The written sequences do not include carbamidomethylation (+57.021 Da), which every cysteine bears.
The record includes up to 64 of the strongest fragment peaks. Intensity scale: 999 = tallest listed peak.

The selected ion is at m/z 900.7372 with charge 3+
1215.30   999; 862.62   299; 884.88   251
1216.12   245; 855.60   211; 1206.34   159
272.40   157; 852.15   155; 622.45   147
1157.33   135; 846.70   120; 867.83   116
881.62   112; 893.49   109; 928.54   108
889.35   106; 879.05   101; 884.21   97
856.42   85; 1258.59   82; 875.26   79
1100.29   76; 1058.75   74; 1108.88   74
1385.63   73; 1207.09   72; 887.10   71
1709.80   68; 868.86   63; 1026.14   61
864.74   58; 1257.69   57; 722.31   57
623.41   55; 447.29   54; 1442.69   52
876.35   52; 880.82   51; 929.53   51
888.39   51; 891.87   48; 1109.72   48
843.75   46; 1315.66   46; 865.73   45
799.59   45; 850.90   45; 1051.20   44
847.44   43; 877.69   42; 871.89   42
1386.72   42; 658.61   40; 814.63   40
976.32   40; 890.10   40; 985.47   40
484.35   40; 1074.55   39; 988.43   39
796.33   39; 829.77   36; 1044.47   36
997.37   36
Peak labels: [(272.40, "y2"), (484.35, "y4"), (796.33, "y7"), (893.49, "y8"), (447.29, "y8++"), (1074.55, "y9"), (1258.59, "y11"), (1315.66, "y12"), (722.31, "y13++"), (887.10, "y17++"), (799.59, "b8"), (928.54, "b9"), (985.47, "b10"), (1257.69, "b13"), (1385.63, "b14"), (1442.69, "b15"), (1058.75, "b21++"), (1157.33, "b23++"), (1215.30, "b24++"), (1709.80, "b18-H3PO4"), (855.60, "b18-H3PO4++"), (1206.34, "b24-H2O++"), (929.53, "b9 isotope"), (1386.72, "b14 isotope")]
Top hit: GRVDGSNLEGGSQQGPST[+79.9663]PPNTPDPR, probability 0.75 or GRVDGSNLEGGSQQGPS[+79.9663]TPPNTPDPR, probability 0.20
Taxon: Mus musculus; Observed mass: 2699.190 Da

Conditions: The sample was sourced from Mus musculus. Experimental condition: material: heart; extract: phosphopeptide enrichment (Fe-IMAC); method: LTQ Orbitrap Velos, CID ion trap MS/MS. For digestion, trypsin was used. MS2 fragmentation method: CID. Low-resolution MS/MS; allow 0.5 m/z on fragment masses.